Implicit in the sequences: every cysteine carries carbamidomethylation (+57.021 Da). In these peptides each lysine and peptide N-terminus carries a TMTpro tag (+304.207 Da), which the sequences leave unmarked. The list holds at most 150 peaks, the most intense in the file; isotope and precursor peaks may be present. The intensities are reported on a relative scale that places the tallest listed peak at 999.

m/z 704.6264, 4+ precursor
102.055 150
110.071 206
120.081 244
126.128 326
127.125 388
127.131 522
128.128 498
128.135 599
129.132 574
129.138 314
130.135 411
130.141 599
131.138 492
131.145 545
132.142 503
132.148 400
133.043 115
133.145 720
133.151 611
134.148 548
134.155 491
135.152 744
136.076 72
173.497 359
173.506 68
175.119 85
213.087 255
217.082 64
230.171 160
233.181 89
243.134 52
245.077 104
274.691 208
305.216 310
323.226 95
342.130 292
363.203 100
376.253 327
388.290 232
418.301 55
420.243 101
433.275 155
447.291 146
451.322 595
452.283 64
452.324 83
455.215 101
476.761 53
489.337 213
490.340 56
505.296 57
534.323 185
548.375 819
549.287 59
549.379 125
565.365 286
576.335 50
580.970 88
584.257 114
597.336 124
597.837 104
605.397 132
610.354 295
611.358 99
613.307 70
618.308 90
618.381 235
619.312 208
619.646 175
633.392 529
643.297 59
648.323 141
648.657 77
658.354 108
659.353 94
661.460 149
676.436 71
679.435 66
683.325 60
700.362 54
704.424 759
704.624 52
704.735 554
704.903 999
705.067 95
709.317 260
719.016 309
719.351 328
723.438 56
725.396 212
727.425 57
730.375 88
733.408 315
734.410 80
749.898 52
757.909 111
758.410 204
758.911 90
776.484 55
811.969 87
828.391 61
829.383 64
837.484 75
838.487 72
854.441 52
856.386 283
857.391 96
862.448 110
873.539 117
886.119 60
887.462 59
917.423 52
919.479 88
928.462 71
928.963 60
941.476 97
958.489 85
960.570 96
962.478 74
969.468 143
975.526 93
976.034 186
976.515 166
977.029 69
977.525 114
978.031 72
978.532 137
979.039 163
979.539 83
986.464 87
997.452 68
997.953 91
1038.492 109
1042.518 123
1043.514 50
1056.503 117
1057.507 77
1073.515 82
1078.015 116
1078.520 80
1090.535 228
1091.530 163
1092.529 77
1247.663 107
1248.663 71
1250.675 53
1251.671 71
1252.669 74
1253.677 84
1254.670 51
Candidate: N[+0.9840]ECFLSHKDDSPDLPK (firm, 99%)
Molecular formula: C105[13C]21H198N24[15N]6O39S | Error: +3.0 ppm | Matched intensity: 55% | Bonds covered: 14 of 15 | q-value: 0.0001 | From protein: Albumin (ALB, P02769) | Species: Bos taurus | Measured neutral mass: 2814.476 Da | Order not fixed by the main ion series: K8-D9
Peak labels: 451.322 y(1), 548.375 y(2), 274.691 y(2)++, 661.460 y(3), 776.484 y(4), 873.539 y(5), 960.570 y(6), 811.969 y(9)++, 420.243 b(1), 549.287 b(2), 709.317 b(3), 856.386 b(4), 969.468 b(5), 1056.503 b(6), 580.970 b(9)+++, 928.462 b(10)++, 619.312 b(10)+++, 648.323 b(11)+++, 1078.015 b(13)++, 719.016 b(13)+++, 1038.492 b(6)-H2O, 828.391 a(4), 941.476 a(5), 704.624 precursor++++, 102.055 E immonium, 110.071 H immonium, 120.081 F immonium, 133.043 C(cam) immonium, 305.216 tag ion, 126.128 reporter ion, 127.125 reporter ion, 127.131 reporter ion, 128.128 reporter ion, 128.135 reporter ion, 129.132 reporter ion, 129.138 reporter ion, 130.135 reporter ion, 130.141 reporter ion, 131.138 reporter ion, 131.145 reporter ion, 132.142 reporter ion, 132.148 reporter ion, 133.145 reporter ion, 133.151 reporter ion, 134.148 reporter ion, 134.155 reporter ion, 135.152 reporter ion, 452.324 y(1) isotope, 549.379 y(2) isotope, 619.646 b(10)+++ isotope, 648.657 b(11)+++ isotope, 719.351 b(13)+++ isotope, 857.391 b(4) isotope, 928.963 b(10)++ isotope, 1057.507 b(6) isotope, 1078.520 b(13)++ isotope

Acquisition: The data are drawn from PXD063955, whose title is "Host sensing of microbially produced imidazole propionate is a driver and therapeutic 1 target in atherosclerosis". The sample was sourced from Mus musculus. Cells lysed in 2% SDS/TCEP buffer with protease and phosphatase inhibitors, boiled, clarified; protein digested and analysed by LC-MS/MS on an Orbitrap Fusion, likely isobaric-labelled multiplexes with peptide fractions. For digestion, trypsin was used. Run on Orbitrap Fusion, fragmented with HCD.